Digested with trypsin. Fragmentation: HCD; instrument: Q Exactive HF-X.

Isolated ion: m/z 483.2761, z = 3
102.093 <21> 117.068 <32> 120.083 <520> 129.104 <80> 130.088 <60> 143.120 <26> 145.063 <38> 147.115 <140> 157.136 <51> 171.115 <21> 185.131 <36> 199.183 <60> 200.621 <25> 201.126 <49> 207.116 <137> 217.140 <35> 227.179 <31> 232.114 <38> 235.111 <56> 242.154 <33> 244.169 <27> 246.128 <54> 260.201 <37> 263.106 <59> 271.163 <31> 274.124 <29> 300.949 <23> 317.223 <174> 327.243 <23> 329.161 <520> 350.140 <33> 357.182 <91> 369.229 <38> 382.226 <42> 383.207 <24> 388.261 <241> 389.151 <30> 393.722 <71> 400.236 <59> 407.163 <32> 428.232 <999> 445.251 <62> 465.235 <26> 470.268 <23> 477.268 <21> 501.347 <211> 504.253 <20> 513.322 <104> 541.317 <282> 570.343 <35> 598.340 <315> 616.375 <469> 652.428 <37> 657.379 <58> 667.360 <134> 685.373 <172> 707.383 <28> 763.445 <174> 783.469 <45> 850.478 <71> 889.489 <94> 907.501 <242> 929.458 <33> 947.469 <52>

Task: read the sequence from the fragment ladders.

The precursor ion at m/z 483.2761 carries charge 3+, so its neutral mass is 1446.806 Da.

Here is the y series, read from the C-terminus and starting from water plus a proton (19.018):
y1 147.115: +128.097 = K
y2 260.201: +113.086 = L/I
y3 317.223: +57.022 = G
y4 388.261: +71.038 = A
y5 501.347: +113.086 = L/I
y6 616.375: +115.028 = D
y7 763.445: +147.070 = F
y8 850.478: +87.033 = S
y9 907.501: +57.023 = G
MH+ minus the last y ion: 540.31 = an unresolved gap

b series, N-terminal residue first, counted from a proton (1.007):
b ion 329.161: +328.154 = an unresolved gap
b ion 428.232: +99.071 = V
b ion 541.317: +113.085 = L/I
b ion 598.340: +57.023 = G
b ion 685.373: +87.033 = S
b ion 947.469: +262.096 = a gap consistent with D + F, or M + M

Reading, N- to C-terminus: [328.154]VLGSFDLAGLK (unresolved stretches are given as masses). Mass does not tell L from I, so L stands for either.

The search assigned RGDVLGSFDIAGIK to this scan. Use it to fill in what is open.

Gap 328.154 -> RGD (328.150)
Total: 1446.783 Da calculated, 1446.806 Da from the precursor.

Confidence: 0.99
Fragment assignments: GS-CO internal = 117.07, immonium F = 120.08, y1-H2O+ = 129.10, y1-NH3+ = 130.09, LG-CO internal = 143.12, GS internal = 145.06, y1+ = 147.12, IA-CO internal = 157.14, LG internal = 171.12, IA internal = 185.13, SF-CO internal = 207.12, SF internal = 235.11, IAG internal = 242.15, y2+ = 260.20, FD internal = 263.11, b5++ = 271.16, y3+ = 317.22, b3+ = 329.16, SFD internal = 350.14, DIAG internal = 357.18, y7++ = 382.23, y4+ = 388.26, a4+ = 400.24, GSFD internal = 407.16, b4+ = 428.23, y9-H2O++ = 445.25, b9-H2O++ = 465.24, prec-H2O+++ = 477.27, y5+ = 501.35, a5+ = 513.32, b5+ = 541.32, a6+ = 570.34, b6+ = 598.34, y6+ = 616.38, a7+ = 657.38, b7-H2O+ = 667.36, b7+ = 685.37, y7+ = 763.45, y8+ = 850.48, y9-H2O+ = 889.49, y9+ = 907.50, b9-H2O+ = 929.46, b9+ = 947.47